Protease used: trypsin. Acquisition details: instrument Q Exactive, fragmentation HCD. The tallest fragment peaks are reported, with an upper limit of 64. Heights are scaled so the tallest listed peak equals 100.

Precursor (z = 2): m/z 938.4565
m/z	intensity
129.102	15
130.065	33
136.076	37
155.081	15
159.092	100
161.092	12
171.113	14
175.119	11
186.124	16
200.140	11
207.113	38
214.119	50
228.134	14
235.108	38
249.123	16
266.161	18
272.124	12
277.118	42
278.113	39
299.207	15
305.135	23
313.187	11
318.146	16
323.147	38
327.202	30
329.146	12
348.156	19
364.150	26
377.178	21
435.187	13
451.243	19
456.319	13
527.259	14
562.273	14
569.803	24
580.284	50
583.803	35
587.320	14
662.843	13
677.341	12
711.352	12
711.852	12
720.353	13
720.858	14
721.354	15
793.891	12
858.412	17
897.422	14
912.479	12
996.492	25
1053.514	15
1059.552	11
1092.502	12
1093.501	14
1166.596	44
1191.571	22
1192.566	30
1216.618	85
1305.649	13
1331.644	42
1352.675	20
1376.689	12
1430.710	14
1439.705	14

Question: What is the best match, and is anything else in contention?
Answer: NAHKEPGYVGLWSFEAA
Match confidence: secure

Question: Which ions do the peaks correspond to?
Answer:
| m/z | ion |
|---|---|
| 136.076 | imm Y |
| 159.092 | imm W |
| 161.092 | y2 |
| 272.124 | y3-H2O |
| 305.135 | b3-H2O |
| 318.146 | internal PGY |
| 323.147 | b3 |
| 348.156 | internal FEA |
| 364.150 | internal SFE |
| 435.187 | internal SFEA |
| 451.243 | b4 |
| 527.259 | b10^2 |
| 562.273 | b5-H2O |
| 580.284 | b5 |
| 583.803 | b11^2 |
| 587.320 | internal PGYVGL |
| 677.341 | b6 |
| 711.352 | b13-H2O^2 |
| 711.852 | b13-H2O^2+i |
| 720.353 | b13^2 |
| 720.858 | b13^2+i |
| 721.354 | b13^2+2i |
| 793.891 | b14^2 |
| 858.412 | b15^2 |
| 897.422 | b8 |
| 996.492 | b9 |
| 1053.514 | b10 |
| 1166.596 | b11 |
| 1352.675 | b12 |
| 1439.705 | b13 |

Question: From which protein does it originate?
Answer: DUF1911 domain-containing protein (Cthe_1196, A3DEP9, Acetivibrio thermocellus), residues 203 to 219; it is shared, with other genes numbering 2.